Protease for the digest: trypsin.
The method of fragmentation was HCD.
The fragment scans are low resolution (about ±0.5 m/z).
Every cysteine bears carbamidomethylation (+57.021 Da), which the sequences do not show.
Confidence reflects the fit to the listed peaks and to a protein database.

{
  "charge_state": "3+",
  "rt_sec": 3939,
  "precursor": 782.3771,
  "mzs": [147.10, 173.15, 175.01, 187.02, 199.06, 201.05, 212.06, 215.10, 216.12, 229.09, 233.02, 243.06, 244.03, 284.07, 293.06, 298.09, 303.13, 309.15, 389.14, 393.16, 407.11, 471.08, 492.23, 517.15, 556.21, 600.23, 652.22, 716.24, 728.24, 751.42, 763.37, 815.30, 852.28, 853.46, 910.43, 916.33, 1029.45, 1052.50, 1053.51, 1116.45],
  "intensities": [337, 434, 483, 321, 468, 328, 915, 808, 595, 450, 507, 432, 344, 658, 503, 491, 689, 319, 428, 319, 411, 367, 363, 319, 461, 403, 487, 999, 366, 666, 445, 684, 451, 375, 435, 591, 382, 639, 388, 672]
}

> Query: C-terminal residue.
Lysine (K).

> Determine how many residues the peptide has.
20 residues.

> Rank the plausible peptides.
DSLPNPYQQSVSLTVCYM[Oxidation]VK
Confidence: 99%

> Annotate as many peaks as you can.
716.24: y5, 815.30: y6, 1116.45: y9, 916.33: y7, 298.09: b3-18, 652.22: y11^2, 175.01: a2, 556.21: y4, 910.43: y15^2, 1029.45: y8, 147.10: y1, 393.16: y3

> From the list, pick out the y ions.
y1, y3, y4, y5, y6, y7, y8, y9, y11 and y15.

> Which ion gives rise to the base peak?
At m/z 716.24 the ion is y5, which denotes the last 5 residues (CYMVK), charge 1+.